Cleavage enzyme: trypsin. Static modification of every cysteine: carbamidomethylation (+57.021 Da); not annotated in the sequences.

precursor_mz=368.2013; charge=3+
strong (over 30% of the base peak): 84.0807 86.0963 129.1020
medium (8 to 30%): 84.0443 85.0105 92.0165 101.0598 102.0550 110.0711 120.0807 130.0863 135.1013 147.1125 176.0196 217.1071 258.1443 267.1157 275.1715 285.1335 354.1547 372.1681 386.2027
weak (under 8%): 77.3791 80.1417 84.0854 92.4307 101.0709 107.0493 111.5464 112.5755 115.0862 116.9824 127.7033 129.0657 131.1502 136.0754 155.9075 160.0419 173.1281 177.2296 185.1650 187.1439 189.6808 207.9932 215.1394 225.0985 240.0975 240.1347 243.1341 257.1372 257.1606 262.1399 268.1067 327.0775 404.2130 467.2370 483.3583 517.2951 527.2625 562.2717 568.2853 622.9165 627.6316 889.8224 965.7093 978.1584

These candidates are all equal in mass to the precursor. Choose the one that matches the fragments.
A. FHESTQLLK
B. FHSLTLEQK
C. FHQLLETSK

(B)

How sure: 99%
Ion assignments:
m/z 84.0443: imm(E-18)
m/z 84.0807: imm(K-17)
m/z 86.0963: imm(L/I)
m/z 101.0709: imm(Q)
m/z 102.0550: imm(E)
m/z 110.0711: imm(H)
m/z 120.0807: imm(F)
m/z 129.1020: y1-18
m/z 130.0863: y1-17
m/z 147.1125: y1
m/z 187.1439: internal LT-28
m/z 215.1394: internal LT
m/z 225.0985: internal HS
m/z 243.1341: internal LE
m/z 257.1372: a2
m/z 257.1606: y2-18
m/z 258.1443: y2-17
m/z 275.1715: y2
m/z 285.1335: b2
m/z 354.1547: b3-18
m/z 372.1681: b3
m/z 386.2027: y3-18
m/z 404.2130: y3
m/z 467.2370: b4-18
m/z 517.2951: y4
m/z 568.2853: b5-18